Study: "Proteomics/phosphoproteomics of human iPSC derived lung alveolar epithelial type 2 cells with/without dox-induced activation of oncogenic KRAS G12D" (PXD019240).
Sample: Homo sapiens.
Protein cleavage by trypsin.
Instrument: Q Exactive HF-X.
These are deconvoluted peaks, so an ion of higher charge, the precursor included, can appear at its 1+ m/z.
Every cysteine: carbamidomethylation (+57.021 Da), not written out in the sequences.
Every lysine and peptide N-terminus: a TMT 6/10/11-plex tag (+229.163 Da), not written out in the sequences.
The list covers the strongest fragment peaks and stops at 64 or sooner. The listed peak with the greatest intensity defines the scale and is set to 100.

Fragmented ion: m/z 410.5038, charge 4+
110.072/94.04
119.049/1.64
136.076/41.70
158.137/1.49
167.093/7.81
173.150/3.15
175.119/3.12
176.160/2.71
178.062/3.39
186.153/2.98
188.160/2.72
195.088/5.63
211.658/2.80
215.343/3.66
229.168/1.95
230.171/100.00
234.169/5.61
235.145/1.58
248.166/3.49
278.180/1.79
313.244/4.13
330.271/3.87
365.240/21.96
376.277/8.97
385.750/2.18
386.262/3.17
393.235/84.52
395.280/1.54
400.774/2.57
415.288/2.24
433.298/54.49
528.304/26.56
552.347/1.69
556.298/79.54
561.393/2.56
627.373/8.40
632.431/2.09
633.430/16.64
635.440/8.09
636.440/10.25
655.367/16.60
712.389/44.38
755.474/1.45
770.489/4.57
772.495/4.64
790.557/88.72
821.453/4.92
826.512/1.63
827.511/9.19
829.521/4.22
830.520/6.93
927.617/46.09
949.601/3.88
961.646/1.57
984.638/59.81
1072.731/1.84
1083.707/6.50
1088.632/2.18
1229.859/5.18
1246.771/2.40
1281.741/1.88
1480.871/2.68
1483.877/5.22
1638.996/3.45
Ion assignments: y1 (376.277) | y2 (433.298) | y3 (790.557) | y4 (927.617) | y5 (984.638) | y6 (1083.707) | y7 (1246.771) | b1 (393.235) | b2 (556.298) | b3 (655.367) | b4 (712.389) | y2-H2O (415.288) | a1 (365.240) | a2 (528.304) | a3 (627.373) | precursor (1638.996) | internal GH-CO (167.093) | internal GH (195.088) | internal GHK (552.347) | imm. H (110.072) | imm. Y (136.076) | cleaved tag (230.171)
Candidate peptides:
1) YYVGHKGK (0.99)
Modified residues: only the fixed ones; Calculated mass: 1637.9862 Da; Matched intensity: 83%; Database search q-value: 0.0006